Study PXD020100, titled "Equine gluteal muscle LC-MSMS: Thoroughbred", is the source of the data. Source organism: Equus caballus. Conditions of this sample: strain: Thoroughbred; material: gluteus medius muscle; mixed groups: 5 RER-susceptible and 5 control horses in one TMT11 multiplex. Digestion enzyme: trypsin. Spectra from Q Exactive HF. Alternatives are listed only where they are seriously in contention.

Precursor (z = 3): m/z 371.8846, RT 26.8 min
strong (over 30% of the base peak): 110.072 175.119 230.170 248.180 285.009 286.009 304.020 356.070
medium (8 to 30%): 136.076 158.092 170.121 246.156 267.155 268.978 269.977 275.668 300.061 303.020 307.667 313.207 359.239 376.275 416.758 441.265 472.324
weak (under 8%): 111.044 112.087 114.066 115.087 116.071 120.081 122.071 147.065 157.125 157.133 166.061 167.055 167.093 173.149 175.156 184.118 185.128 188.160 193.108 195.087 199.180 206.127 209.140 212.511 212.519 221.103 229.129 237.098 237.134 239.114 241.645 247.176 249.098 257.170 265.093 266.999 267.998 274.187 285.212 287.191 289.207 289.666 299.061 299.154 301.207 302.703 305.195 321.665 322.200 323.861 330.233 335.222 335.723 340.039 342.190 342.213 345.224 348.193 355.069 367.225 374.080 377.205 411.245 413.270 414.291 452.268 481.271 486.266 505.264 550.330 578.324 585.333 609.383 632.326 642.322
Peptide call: (+229.16)-M(+15.99)QHLIAR [0.99]
Calculated mass: 1112.6327 Da; Mass error: -0.7 ppm; Bonds covered: 6 of 6; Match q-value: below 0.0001; Protein's organism: Equus caballus; Residues the ladder does not order: none
Fragment assignments:
ion	m/z
y1+	175.119
y2+	246.156
y3+	359.239
y4+	472.324
y5+	609.383
y5++	305.195
b1+	377.205
b2+	505.264
b3+	642.322
b3++	321.665
y1-NH3+	158.092
y2-NH3+	229.129
y3-NH3+	342.213
b2-CH4SO+	441.265
b3-CH4SO+	578.324
H immonium	110.072
R-NH3 immonium	112.087
cleaved tag	230.170